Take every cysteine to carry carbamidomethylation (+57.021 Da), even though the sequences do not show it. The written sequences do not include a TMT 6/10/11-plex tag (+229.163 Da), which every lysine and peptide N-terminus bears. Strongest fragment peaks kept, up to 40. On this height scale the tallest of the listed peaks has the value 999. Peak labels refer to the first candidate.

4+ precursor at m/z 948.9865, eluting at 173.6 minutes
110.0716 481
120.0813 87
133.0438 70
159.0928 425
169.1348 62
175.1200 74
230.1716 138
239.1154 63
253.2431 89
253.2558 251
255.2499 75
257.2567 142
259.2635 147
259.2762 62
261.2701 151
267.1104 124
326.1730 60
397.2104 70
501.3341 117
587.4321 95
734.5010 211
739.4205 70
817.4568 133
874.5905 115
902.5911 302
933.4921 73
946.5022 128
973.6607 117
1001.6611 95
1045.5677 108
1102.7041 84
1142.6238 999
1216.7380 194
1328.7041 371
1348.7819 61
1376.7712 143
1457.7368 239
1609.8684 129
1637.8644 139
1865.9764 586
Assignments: 175.1200 = y1+, 817.4568 = y8+, 946.5022 = y9+, 1045.5677 = y10+, 1142.6238 = y11+, 1328.7041 = y12+, 1457.7368 = y13+, 587.4321 = b1+, 734.5010 = b2+, 902.5911 = b4+, 1001.6611 = b5+, 501.3341 = b5++, 1102.7041 = b6+, 739.4205 = b9++, 1637.8644 = b10+, 1865.9764 = b12+, 933.4921 = b12++, 973.6607 = a5+, 1609.8684 = a10+, 239.1154 = internal-HE-CO, 267.1104 = internal-HE, 326.1730 = internal-PVE, 397.2104 = internal-PVEA, 110.0716 = imm H, 120.0813 = imm F, 133.0438 = imm C(cam), 159.0928 = imm W, 230.1716 = tag ion
ID: KFPAVTNCTCIDWFHEWPVEALNSVSAR
How sure: very high, 99%
Other possibilities: none
Modifications: only the fixed ones
Mass error: +5.6 ppm
Backbone bonds with an ion: 15 of 27
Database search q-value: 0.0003
Observed mass: 3791.917 Da

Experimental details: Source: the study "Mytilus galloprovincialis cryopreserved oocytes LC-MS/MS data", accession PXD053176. The analysed material came from Mytilus galloprovincialis. Experimental condition: material: oocytes; multiplexed conditions: seawater control, DMSO 1.5 M, ethylene glycol 1.5 M, each cryoprotectant with flash freezing or monitored slow freezing; fraction: 8. The peptides come from proteins digested with trypsin. Data acquired on LTQ Orbitrap Elite.